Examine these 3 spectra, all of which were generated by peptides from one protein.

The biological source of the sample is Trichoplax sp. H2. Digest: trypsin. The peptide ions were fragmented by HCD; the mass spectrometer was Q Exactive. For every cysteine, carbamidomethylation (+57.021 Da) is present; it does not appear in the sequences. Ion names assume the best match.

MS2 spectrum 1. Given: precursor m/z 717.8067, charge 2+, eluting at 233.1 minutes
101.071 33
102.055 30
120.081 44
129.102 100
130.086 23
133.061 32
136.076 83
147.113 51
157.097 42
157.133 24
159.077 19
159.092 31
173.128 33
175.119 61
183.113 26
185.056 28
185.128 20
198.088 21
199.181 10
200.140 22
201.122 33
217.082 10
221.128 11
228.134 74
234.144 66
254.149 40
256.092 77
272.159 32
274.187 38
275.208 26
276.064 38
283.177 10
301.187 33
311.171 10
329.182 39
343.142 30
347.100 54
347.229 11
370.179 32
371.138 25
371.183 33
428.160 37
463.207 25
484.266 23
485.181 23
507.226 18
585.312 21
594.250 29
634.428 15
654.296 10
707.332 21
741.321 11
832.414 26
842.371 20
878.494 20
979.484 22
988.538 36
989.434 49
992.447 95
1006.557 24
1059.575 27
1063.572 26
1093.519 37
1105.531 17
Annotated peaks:
- 147.113: y1 +K
- 507.226: y5
- 654.296: y6 +F
- 842.371: y8 +ST
- 989.434: y9 +F
- 276.064: b2 +DC
- 347.100: b3 +A
- 129.102: y1-H2O
- 130.086: y1-NH3
- 428.160: b4-H2O
- 120.081: imm(F)
Leading candidate: DCAVFSTFGMDGK
Chance of being right: 98%

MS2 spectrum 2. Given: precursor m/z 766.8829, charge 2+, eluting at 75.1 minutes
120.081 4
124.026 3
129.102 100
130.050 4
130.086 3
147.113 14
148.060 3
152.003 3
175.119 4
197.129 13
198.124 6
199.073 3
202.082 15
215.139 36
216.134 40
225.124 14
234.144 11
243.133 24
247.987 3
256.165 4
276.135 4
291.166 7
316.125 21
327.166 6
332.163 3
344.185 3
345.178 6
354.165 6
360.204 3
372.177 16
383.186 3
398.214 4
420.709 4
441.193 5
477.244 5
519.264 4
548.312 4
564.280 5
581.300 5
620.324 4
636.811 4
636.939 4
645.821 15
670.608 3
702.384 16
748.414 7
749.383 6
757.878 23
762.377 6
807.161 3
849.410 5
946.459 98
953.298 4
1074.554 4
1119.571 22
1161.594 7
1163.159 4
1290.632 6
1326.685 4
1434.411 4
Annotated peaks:
- 147.113: y1 +K
- 234.144: y2 +S
- 291.166: y3 +G
- 477.244: y4 +W
- 564.280: y5 +S
- 762.377: y7 +PT
- 849.410: y8 +S
- 946.459: y9 +P
- 1074.554: y10 +K
- 1161.594: y11 +S
- 581.300: y11²⁺
- 1290.632: y12 +E
- 645.821: y12²⁺
- 243.133: b2 +EI
- 372.177: b3 +E
- 129.102: y1-H2O
- 130.086: y1-NH3
- 216.134: y2-H2O
- 636.811: y12-H2O²⁺
- 225.124: b2-H2O
- 354.165: b3-H2O
- 441.193: b4-H2O
- 215.139: a2
- 344.185: a3
- 757.878: precursor-H2O²⁺
- 327.166: internal ESK-H2O
- 345.178: internal ESK
Leading candidate: EIESKPSPTSWGSK
Chance of being right: 99%

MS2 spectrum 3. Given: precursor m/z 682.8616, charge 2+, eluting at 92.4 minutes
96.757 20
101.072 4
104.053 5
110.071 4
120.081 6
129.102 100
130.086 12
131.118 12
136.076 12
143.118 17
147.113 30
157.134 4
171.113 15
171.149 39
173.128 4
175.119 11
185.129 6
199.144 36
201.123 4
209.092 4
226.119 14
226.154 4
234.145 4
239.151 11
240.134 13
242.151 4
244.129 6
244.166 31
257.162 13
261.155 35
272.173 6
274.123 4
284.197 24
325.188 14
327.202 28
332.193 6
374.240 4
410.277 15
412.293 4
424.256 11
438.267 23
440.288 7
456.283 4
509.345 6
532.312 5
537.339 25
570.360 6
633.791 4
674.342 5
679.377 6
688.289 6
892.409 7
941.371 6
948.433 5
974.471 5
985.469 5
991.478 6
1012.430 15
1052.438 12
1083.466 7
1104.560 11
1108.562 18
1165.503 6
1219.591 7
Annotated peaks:
- 147.113: y1 +K
- 261.155: y2 +N
- 374.240: y3 +L
- 532.312: y5 +SA
- 679.377: y6 +F
- 1108.562: y10
- 257.162: b2 +KQ
- 991.478: b9
- 1104.560: b10 +L
- 129.102: y1-H2O
- 130.086: y1-NH3
- 244.129: y2-NH3
- 1219.591: y11-NH3
- 239.151: b2-H2O
- 240.134: b2-NH3
- 674.342: precursor-NH3²⁺
- 101.072: imm(Q)
- 120.081: imm(F)
Leading candidate: KQSENVFSALNK
Chance of being right: 99%

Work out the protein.
Actin-related protein 2/3 complex subunit (TRIADDRAFT_60814, B3S988, Trichoplax adhaerens).

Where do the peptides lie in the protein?
EIESKPSPTSWGSK (176-189), KQSENVFSALNK (292-303), DCAVFSTFGMDGK (342-354).

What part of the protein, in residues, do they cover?
covered=39; length=373 residues; coverage=10%